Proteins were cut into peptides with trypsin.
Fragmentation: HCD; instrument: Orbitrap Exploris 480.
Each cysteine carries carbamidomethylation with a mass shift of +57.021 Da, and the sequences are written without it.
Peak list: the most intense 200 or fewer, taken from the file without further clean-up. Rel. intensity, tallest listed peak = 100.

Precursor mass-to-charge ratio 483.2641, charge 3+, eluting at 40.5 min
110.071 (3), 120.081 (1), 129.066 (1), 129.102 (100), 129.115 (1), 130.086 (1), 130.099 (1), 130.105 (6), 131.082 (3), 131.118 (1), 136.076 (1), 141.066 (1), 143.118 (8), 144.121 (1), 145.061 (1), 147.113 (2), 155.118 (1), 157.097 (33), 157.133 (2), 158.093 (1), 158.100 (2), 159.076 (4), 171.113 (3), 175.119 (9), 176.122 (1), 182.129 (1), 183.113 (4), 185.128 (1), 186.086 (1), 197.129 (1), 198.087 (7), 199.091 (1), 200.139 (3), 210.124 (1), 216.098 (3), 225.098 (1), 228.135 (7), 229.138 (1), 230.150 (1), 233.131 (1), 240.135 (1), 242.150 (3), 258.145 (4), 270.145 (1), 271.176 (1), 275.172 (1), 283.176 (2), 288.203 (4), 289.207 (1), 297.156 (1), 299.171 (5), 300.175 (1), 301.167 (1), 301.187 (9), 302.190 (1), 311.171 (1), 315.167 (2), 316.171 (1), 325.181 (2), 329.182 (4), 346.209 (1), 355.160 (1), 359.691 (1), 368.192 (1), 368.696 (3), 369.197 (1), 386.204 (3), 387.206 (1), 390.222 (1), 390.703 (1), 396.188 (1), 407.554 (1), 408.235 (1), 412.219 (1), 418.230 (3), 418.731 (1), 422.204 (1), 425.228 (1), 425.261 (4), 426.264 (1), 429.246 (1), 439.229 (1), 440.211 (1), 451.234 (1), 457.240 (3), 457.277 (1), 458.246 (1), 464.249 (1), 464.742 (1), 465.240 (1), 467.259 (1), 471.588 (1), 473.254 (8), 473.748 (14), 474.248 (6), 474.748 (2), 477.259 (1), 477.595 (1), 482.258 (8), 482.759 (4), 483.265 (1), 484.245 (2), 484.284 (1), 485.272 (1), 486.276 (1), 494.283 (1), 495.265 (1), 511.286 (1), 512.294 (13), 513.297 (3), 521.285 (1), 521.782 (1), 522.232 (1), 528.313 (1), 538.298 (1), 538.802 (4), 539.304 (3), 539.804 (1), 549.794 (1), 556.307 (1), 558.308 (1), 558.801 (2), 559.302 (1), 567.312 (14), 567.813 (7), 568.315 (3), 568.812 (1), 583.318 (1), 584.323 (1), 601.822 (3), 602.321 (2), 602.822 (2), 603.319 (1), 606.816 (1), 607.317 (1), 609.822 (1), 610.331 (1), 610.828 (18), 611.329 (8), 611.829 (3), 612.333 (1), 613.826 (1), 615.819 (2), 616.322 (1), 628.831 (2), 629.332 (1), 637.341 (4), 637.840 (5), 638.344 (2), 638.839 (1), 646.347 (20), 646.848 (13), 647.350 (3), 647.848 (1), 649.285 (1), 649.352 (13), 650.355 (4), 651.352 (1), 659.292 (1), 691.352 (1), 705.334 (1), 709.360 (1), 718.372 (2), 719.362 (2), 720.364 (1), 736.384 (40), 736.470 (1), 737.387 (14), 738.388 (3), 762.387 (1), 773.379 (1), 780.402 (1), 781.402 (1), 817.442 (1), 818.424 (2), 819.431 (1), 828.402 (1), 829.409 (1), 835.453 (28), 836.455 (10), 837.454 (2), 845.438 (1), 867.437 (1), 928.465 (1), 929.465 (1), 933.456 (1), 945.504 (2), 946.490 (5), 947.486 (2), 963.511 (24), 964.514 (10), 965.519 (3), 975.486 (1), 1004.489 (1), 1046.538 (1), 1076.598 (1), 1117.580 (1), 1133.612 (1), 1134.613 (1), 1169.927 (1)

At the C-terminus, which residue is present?
Arginine, R.

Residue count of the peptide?
14 residues long.

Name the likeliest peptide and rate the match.
GVASGIQVSHSHIR
Assignment confidence: very high

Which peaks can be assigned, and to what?
175.119 y1+, 288.203 y2+, 425.261 y3+, 512.294 y4+, 649.352 y5+, 325.181 y5++, 736.384 y6+, 368.696 y6++, 835.453 y7+, 418.230 y7++, 963.511 y8+, 1076.598 y9+, 538.802 y9++, 1133.612 y10+, 567.312 y10++, 610.828 y11++, 407.554 y11+++, 646.347 y12++, 157.097 b2+, 228.135 b3+, 315.167 b4+, 485.272 b6+, 637.341 b13++, 158.093 y1-NH3+, 271.176 y2-NH3+, 408.235 y3-NH3+, 494.283 y4-H2O+, 495.265 y4-NH3+, 718.372 y6-H2O+, 719.362 y6-NH3+, 359.691 y6-H2O++, 817.442 y7-H2O+, 818.424 y7-NH3+, 945.504 y8-H2O+, 946.490 y8-NH3+, 473.254 y8-H2O++, 473.748 y8-NH3++, 558.308 y10-H2O++, 558.801 y10-NH3++, 601.822 y11-H2O++, 210.124 b3-H2O+, 297.156 b4-H2O+, 467.259 b6-H2O+, 129.102 a2+, 200.139 a3+, 457.277 a6+, 477.259 prec-H2O+++, 483.265 prec+++, 131.082 int(AS-CO), 141.066 int(AS-H2O), 143.118 int(VA-CO), 145.061 int(SG), 159.076 int(AS), 171.113 int(VA), 198.087 int(ASG-H2O), 216.098 int(ASG), 225.098 int(SH), 240.135 int(VAS-H2O), 242.150 int(IQ), 258.145 int(VAS), 299.171 int(GIQ), 329.182 int(ASGI), 386.204 int(SGIQ), 110.071 Imm-H, 129.115 Imm-R, 144.121 int(VA-CO) M+1, 158.100 b2+ M+1, 176.122 y1+ M+1, 199.091 int(ASG-H2O) M+1, 229.138 b3+ M+1, 289.207 y2+ M+1, 300.175 int(GIQ) M+1, 316.171 b4+ M+1, 369.197 y6++ M+1, 387.206 int(SGIQ) M+1, 418.731 y7++ M+1, 426.264 y3+ M+1, 474.248 y8-NH3++ M+1, 474.748 y8-NH3++ M+2, 477.595 prec-H2O+++ M+1, 486.276 b6+ M+1, 513.297 y4+ M+1, 539.304 y9++ M+1, 539.804 y9++ M+2, 559.302 y10-NH3++ M+1, 567.813 y10++ M+1, 568.315 y10++ M+2, 568.812 y10++ M+3, 602.321 y11-H2O++ M+1, 602.822 y11-H2O++ M+2, 603.319 y11-H2O++ M+3, 611.329 y11++ M+1, 611.829 y11++ M+2, 612.333 y11++ M+3, 637.840 b13++ M+1, 638.344 b13++ M+2, 646.848 y12++ M+1, 647.350 y12++ M+2, 647.848 y12++ M+3, 650.355 y5+ M+1, 651.352 y5+ M+2, 720.364 y6-NH3+ M+1, 737.387 y6+ M+1, 738.388 y6+ M+2, 819.431 y7-NH3+ M+1, 836.455 y7+ M+1, 837.454 y7+ M+2, 947.486 y8-NH3+ M+1, 964.514 y8+ M+1, 965.519 y8+ M+2, 1134.613 y10+ M+1